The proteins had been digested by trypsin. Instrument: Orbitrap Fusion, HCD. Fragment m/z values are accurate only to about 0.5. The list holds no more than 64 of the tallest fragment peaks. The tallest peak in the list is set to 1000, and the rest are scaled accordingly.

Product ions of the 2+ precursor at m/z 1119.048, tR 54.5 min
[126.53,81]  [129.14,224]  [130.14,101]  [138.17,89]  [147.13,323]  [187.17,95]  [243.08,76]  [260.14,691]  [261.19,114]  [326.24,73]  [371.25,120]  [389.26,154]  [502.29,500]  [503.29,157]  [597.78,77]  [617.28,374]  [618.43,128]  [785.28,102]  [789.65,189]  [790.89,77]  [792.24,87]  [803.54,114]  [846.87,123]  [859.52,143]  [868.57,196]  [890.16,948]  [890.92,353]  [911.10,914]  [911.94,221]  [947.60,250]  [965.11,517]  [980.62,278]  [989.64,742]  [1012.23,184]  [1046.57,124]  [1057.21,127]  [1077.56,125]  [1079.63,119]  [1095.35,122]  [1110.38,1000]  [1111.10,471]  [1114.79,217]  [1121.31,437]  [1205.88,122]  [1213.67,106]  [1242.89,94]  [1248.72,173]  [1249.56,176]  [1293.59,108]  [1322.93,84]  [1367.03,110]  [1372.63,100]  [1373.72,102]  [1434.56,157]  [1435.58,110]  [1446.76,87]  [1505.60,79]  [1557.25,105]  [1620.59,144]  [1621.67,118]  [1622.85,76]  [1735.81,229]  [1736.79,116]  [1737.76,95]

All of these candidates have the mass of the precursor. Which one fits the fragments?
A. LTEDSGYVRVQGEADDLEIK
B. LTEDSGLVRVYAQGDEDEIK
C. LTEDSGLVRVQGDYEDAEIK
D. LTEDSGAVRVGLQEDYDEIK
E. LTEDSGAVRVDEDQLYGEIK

The answer is A. A count of matched b and y ions gives 18 for A, 9 for B, 8 for C, 9 for D and 9 for E.

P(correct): 99%
Peak assignments: precursor-H2O^2 1110.38; y16^2 890.16; y9 or b18^2 989.64; y2 260.14; y4 502.29; y5 617.28; y1 147.13; y17^2 947.60; b16 1735.81; y1-H2O 129.14; b16^2 868.57; y18^2 1012.23; b11 1248.72; b13 1434.56; y4+i 503.29; y3 389.26; b15 1620.59; y5+i 618.43; y3-H2O 371.25; b15+i 1621.67; b16+i 1736.79; y7 803.54; b13+i 1435.58; y12+i 1373.72; y7-H2O 785.28; y12 1372.63; a2 187.17; b14 1505.60; y2-NH3 243.08; b3-H2O 326.24